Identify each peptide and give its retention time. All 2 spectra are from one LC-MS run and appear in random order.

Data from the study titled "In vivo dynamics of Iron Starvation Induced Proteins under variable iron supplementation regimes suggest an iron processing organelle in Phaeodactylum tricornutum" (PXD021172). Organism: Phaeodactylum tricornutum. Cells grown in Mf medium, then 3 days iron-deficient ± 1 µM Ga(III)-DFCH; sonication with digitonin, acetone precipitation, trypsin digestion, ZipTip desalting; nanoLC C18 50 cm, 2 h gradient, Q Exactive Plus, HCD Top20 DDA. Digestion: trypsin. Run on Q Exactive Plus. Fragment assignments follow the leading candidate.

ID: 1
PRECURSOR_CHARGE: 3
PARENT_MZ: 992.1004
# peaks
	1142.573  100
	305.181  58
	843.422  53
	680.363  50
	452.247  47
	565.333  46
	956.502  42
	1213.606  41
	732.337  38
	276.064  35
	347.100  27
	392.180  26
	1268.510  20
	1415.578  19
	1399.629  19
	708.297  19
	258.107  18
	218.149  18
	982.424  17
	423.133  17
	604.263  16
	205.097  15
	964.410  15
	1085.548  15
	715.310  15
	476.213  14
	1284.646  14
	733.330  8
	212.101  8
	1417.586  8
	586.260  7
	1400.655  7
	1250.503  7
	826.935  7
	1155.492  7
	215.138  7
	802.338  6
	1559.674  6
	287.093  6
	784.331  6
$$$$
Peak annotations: y2 (218.149) | y3 (305.181) | y4 (452.247) | y5 (565.333) | y6 (680.363) | y7 (843.422) | y8 (956.502) | y9 (1085.548) | y10 (1142.573) | y11 (1213.606) | y12 (1284.646) | b2 (205.097) | b5 (476.213) | b6 (604.263) | b7 (732.337) | b9 (982.424) | b12 (1268.510) | b13 (1415.578) | b6-H2O (586.260) | b7-NH3 (715.310) | b8-NH3 (802.338) | b9-H2O (964.410) | b12-H2O (1250.503) | int. DAA (258.107) | int. C[+57.0215]D (276.064) | int. C[+57.0215]DA (347.100) | int. LYD (392.180) | int. FC[+57.0215]D (423.133)
Proposed peptides: {"FGVGDQQSYGDNFC[+57.0215]DAAGELYDLFSAK": 0.99}
Retention time: 91.4 min

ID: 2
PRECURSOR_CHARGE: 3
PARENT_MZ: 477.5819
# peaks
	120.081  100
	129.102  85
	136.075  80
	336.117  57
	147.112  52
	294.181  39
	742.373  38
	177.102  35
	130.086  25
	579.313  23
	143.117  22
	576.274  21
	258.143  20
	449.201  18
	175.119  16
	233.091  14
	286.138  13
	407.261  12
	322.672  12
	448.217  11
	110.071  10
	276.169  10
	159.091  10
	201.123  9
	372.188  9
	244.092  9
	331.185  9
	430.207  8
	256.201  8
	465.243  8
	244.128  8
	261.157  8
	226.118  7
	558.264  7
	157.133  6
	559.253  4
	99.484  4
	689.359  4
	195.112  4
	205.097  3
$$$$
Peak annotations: y1 (147.112) | y2 (294.181) | y3 (407.261) | y4 (579.313) | y5 (742.373) | b2 (205.097) | b4 (448.217) | b5 (576.274) | b6 (689.359) | y1-H2O (129.102) | y1-NH3 (130.086) | y2-H2O (276.169) | b4-H2O (430.207) | b5-H2O (558.264) | b5-NH3 (559.253) | a2 (177.102) | int. DQ (244.092) | int. KD (244.128) | int. D[+57.0215]I-CO (258.143) | int. IF (261.157) | int. D[+57.0215]I (286.138) | int. YD[+57.0215] (336.117) | int. KDQ (372.188) | int. IYD[+57.0215] (449.201) | imm F (120.081) | imm Y (136.075)
Proposed peptides: {"GFKDQIYD[+57.0215]IFK": 0.90}
Retention time: 55.9 min